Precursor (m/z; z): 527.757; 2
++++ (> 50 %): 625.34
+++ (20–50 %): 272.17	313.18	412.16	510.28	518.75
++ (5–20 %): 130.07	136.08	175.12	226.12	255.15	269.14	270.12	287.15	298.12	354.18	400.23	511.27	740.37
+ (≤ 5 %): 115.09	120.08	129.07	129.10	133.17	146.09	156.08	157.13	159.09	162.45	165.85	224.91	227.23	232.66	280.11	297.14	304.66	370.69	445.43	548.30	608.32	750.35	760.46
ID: QWDPQQPR (prob. 99%)
Modifications: none; Monoisotopic mass: 1053.4992 Da; Intensity explained: 81%; Protein match: WD repeat-containing protein WRAP73 (WRAP73, Q9P2S5); Location: 380-387
Assignments: 175.12 [y1]; 272.17 [y2]; 400.23 [y3]; 625.34 [y5]; 313.18 [y5(2+)]; 740.37 [y6]; 370.69 [y6(2+)]; 255.15 [y2-NH3]; 510.28 [y4-H2O]; 511.27 [y4-NH3]; 608.32 [y5-NH3]; 304.66 [y5-NH3(2+)]; 297.14 [b2-H2O]; 298.12 [b2-NH3]; 412.16 [b3-H2O]; 287.15 [a2]; 518.75 [parent-H2O(2+)]; 226.12 [internal PQ]; 354.18 [internal PQQ]; 159.09 [imm W]

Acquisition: The sample was obtained from Homo sapiens. The fragments were produced by HCD.